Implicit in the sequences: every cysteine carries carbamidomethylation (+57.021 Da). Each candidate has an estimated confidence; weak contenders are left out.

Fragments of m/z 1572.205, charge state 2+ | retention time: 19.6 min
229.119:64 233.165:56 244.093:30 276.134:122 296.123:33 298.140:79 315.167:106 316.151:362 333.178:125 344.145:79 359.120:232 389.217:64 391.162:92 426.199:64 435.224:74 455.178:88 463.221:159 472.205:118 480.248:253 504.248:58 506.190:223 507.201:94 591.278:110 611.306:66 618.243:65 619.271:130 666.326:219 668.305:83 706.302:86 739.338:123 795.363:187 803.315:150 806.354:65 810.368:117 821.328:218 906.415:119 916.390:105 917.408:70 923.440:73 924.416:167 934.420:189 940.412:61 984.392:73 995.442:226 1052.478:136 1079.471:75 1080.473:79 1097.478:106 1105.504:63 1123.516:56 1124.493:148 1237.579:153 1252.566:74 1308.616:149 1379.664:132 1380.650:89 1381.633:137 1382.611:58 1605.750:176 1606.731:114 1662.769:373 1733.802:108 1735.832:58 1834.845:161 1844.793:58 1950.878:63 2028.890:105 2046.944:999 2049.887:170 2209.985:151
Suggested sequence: SDLFQDDLYPDTAGPEAALEAEEWFEGK (confident, 99%)
Theoretical neutral mass: 3142.3931 Da
Backbone bonds with an ion: 21 of 27
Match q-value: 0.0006
Protein match: Coronin-1C (CORO1C, Q9ULV4)
Residues: 354-381
Taxon: Homo sapiens
Neutral mass: 3142.395 Da
Residues whose order the peaks leave open: S1-L3, P10-D11, P15-E16, E26-K28
Labelled peaks:
internal DL 229.119
internal QD 244.093
internal FQ 276.134
b3-H2O 298.140
y3-H2O 315.167
b3 316.151
y3 333.178
internal DDL 344.145
internal QDD 359.120
internal LFQ 389.217
internal FQD 391.162
a4 435.224
b4 463.221
internal QDDL 472.205
y4 480.248
internal DLFQ 504.248
internal FQDD 506.190
b5 591.278
internal PEAALE 611.306
y5 666.326
b6 706.302
y6 795.363
b7-H2O 803.315
b7 821.328
y7-H2O 906.415
y7 924.416
b8 934.420
y8 995.442
b9-H2O 1079.471
b9-H2O iso1 1080.473
b9 1097.478
y20++ 1105.504
y9 1124.493
y10 1237.579
y11 1308.616
y12 1379.664
y14 1605.750
y15 1662.769
y16 1733.802
y17 1834.845
y19 2046.944
y20 2209.985

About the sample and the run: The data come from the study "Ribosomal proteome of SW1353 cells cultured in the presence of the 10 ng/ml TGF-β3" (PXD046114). The analysed material came from Homo sapiens. Peptides were generated by digestion with trypsin. Data acquired on Q Exactive HF.